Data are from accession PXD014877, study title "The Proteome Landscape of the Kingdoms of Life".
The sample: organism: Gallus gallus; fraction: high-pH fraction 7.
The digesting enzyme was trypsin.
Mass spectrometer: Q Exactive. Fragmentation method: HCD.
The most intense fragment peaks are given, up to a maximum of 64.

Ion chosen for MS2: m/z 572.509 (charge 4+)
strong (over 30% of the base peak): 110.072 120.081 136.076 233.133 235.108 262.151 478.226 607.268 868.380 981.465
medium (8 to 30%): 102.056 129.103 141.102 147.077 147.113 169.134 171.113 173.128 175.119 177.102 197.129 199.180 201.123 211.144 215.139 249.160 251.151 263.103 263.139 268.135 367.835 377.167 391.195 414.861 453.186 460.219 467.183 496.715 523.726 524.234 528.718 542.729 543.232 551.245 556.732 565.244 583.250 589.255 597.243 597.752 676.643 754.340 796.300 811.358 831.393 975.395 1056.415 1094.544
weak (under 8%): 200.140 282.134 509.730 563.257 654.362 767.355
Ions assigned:
- 175.119: y1 +R
- 262.151: y2 +S
- 391.195: y3 +E
- 478.226: y4 +S
- 607.268: y5 +E
- 754.340: y6 +F
- 811.358: y7 +G
- 868.380: y8 +G
- 981.465: y9 +L
- 1094.544: y10 +L
- 1056.415: b10
- 528.718: b10(2+)
- 597.243: b11(2+) +H
- 767.355: b15(2+)
- 460.219: y4-H2O
- 589.255: y5-H2O
- 197.129: b2-CH4SO
- 563.257: b6-CH4SO
- 233.133: a2
- 171.113: int LG
- 251.151: int HL
- 102.056: immonium E
- 110.072: immonium H
- 120.081: immonium F
Peptide matches:
1) M[Oxidation]LDGGHGAWDHLLGGFESESR - 0.99
Mods: oxidation on M1
Elemental formula: C98H143N29O33S
Bonds covered: 11 of 20
Precursor neutral mass: 2286.007 Da